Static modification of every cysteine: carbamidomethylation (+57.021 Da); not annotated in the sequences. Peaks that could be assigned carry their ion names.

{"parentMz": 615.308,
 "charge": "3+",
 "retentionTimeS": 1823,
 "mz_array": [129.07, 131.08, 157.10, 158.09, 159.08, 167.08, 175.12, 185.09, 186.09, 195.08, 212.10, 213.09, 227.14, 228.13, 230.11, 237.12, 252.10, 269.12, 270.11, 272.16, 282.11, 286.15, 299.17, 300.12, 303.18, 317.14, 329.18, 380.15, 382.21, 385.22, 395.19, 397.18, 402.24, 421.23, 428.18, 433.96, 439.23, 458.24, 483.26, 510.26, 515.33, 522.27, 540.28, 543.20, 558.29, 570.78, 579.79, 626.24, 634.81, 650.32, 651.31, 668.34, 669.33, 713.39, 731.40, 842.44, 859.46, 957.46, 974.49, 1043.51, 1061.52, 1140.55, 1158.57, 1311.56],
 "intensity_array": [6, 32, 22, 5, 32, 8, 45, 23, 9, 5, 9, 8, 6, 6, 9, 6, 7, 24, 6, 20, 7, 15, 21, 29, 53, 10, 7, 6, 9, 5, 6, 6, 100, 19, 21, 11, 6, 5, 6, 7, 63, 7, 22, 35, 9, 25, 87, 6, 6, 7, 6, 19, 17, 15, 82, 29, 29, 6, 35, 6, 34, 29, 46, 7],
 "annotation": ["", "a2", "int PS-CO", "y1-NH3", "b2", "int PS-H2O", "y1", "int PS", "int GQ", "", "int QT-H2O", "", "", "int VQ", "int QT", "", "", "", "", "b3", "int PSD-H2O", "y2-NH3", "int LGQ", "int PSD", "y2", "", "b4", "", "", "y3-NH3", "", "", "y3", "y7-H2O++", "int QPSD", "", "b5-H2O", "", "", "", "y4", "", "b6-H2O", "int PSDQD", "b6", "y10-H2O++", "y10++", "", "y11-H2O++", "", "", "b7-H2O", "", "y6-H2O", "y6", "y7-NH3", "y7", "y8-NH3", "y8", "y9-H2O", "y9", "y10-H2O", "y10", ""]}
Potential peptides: {"SALGQTQPSDQDTLVQR": 0.99}
Modified residues: none; Theoretical neutral mass: 1842.9072 Da; Matched intensity: 85%; Organism: Homo sapiens; Measured neutral mass: 1842.902 Da; Residues the ladder does not order: S1-A2, Q5-T6, D12-T13

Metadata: The sample under study is from Homo sapiens. Fragmentation was carried out by HCD.